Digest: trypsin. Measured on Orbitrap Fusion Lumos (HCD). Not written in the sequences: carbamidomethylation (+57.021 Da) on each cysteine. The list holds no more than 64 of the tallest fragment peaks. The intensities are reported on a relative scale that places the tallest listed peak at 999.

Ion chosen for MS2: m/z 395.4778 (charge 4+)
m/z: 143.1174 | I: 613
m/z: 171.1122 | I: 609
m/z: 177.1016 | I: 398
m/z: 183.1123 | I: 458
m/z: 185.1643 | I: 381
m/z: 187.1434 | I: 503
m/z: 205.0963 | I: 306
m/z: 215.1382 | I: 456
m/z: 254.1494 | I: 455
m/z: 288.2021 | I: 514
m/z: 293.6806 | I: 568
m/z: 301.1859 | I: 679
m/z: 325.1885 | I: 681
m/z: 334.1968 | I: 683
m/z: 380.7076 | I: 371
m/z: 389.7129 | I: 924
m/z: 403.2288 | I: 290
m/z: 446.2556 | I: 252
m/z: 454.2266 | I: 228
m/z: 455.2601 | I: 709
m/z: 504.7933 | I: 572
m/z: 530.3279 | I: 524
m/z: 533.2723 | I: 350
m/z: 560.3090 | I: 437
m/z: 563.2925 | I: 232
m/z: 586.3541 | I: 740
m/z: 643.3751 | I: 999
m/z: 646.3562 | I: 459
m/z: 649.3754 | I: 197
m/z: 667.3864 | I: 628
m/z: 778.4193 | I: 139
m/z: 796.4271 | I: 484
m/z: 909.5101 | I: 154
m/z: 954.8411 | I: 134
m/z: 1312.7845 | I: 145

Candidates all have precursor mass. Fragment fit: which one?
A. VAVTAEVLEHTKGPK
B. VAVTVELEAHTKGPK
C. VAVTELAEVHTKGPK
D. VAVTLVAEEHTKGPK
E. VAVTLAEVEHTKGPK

Choose A, VAVTAEVLEHTKGPK.

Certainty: 99%
Marked peaks: 143.12 a2; 171.11 b2; 301.19 y3; 325.19 y6-H2O++; 334.20 y6++; 389.71 y7-H2O++; 446.26 y8-H2O++; 455.26 y8++; 504.79 y9++; 530.33 y5; 560.31 y10-H2O++; 646.36 y12-H2O++; 649.38 y6-H2O; 667.39 y6; 778.42 y7-H2O; 796.43 y7; 909.51 y8